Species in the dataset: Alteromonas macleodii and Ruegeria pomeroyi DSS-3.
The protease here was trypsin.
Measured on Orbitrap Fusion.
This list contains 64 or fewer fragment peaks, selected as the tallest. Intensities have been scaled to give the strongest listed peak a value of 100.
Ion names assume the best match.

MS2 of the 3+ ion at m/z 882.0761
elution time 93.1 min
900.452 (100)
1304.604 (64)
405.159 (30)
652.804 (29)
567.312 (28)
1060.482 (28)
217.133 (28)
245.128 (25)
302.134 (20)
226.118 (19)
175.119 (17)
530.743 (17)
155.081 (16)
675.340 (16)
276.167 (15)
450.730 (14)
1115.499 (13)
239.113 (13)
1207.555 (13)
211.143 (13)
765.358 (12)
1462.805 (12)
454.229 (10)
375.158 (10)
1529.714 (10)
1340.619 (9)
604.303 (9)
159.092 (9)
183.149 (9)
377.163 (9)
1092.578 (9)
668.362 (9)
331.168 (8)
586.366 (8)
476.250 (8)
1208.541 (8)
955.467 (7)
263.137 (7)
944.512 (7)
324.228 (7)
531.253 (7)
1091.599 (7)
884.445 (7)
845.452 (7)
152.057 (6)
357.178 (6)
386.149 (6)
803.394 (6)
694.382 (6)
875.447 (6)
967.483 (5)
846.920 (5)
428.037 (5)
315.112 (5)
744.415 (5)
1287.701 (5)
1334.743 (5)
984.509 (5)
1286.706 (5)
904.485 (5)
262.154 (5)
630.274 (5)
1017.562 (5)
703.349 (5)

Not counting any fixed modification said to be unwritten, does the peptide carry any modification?
Yep: carbamidomethylation on C11 and carbamidomethylation on C17.

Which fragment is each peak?
int. PG 155.08, y1 175.12, int. PL-CO 183.15, int. PL 211.14, int. PF-CO 217.13, int. PQ 226.12, int. PF 245.13, y2 276.17, int. AET 302.13, int. C[Carbamidomethyl]PG 315.11, int. PLL 324.23, int. C[Carbamidomethyl]PQ 386.15, int. PFC[Carbamidomethyl] 405.16, y8++ 450.73, b5 454.23, y4 476.25, y9++ 530.74, b6 567.31, y5 604.30, y11++ 652.80, b7 668.36, y6 675.34, y14++ 765.36, y7 803.39, b9 884.45, y8 900.45, b10 955.47, y9 1060.48, b11 1115.50, y10 1207.56, y11 1304.60, b14 1340.62, y14 1529.71

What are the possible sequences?
AGDPLLTTDAC[Carbamidomethyl]PGAPFC[Carbamidomethyl]PQAQAETR (firm, 99%)

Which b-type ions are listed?
b5, b6, b7, b9, b10, b11 and b14.